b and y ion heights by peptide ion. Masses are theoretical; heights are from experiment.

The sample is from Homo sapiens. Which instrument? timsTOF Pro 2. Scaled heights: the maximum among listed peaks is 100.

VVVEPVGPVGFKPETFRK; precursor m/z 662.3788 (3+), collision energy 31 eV
<peaks>
	298.21 [73] <b3>
	389.22 [77] <y6^2>
	427.26 [67] <b4>
	450.28 [100] <y3>
	653.37 [56] <y11^2>
	731.41 [66] <y13^2>
	777.43 [46] <y6>
	779.94 [100] <y14^2>
	844.46 [45] <y15^2>
	894.00 [81] <y16^2>
	905.52 [45] <y7>
	943.53 [43] <y17^2>
	1052.59 [41] <y8>
	1109.61 [69] <y9>
	1305.73 [60] <y11>
	1558.87 [63] <y14>
</peaks>

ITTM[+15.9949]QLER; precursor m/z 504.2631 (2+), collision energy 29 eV
<peaks>
	304.16 [99] <y2>
	417.25 [78] <y3>
	545.30 [85] <y4>
	692.34 [69] <y5>
	793.39 [100] <y6>
	833.41 [72] <b7>
	894.43 [50] <y7>
</peaks>

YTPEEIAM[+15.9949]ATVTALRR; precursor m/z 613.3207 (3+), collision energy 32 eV
<peaks>
	609.85 [67] <y11^2>
	674.37 [69] <y12^2>
	738.90 [94] <y13^2>
	787.42 [100] <y14^2>
	804.38 [50] <b7>
	887.54 [23] <y8>
</peaks>

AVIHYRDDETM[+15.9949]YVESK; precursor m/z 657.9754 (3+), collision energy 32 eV
<peaks>
	234.14 [38] <y2>
	370.71 [66] <b6^2>
	421.26 [17] <b4>
	485.74 [80] <b8^2>
	550.26 [67] <b9^2>
	600.79 [67] <b10^2>
	625.32 [23] <y5>
	674.30 [58] <b11^2>
	755.84 [40] <b12^2>
	776.34 [48] <y12^2>
	844.86 [100] <y13^2>
	869.89 [37] <b14^2>
	901.41 [70] <y14^2>
	1002.44 [37] <y8>
</peaks>

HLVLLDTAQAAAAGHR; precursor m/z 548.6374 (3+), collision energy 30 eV
<peaks>
	251.15 [90] <b2>
	346.21 [88] <b6^2>
	369.20 [59] <y3>
	440.24 [41] <y4>
	463.30 [57] <b4>
	511.27 [79] <y5>
	576.39 [61] <b5>
	582.31 [67] <y6>
	653.35 [100] <y7>
	691.41 [40] <b6>
	697.38 [71] <y14^2>
	781.41 [80] <y8>
	792.46 [46] <b7>
	852.44 [49] <y9>
	863.50 [47] <b8>
	991.56 [76] <b9>
	1062.59 [48] <b10>
</peaks>

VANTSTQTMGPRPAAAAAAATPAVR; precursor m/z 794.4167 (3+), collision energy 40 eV
<peaks>
	285.16 [61] <b3>
	386.20 [48] <b4>
	414.24 [73] <y9^2>
	442.28 [32] <y4>
	543.32 [33] <y5>
	614.36 [23] <y6>
	622.81 [44] <b12^2>
	647.37 [44] <y14^2>
	685.40 [39] <y7>
	695.90 [52] <y15^2>
	724.41 [67] <y16^2>
	756.44 [24] <y8>
	789.93 [41] <y17^2>
	803.39 [7] <b8>
	827.47 [22] <y9>
	840.45 [41] <y18^2>
	884.44 [30] <b19^2>
	898.51 [27] <y10>
	904.48 [22] <y19^2>
	934.43 [29] <b9>
	955.01 [100] <y20^2>
	991.45 [35] <b10>
	998.52 [67] <y21^2>
	1049.05 [33] <y22^2>
	1106.07 [48] <y23^2>
	1137.64 [33] <y13>
	1141.59 [33] <y24^2>
</peaks>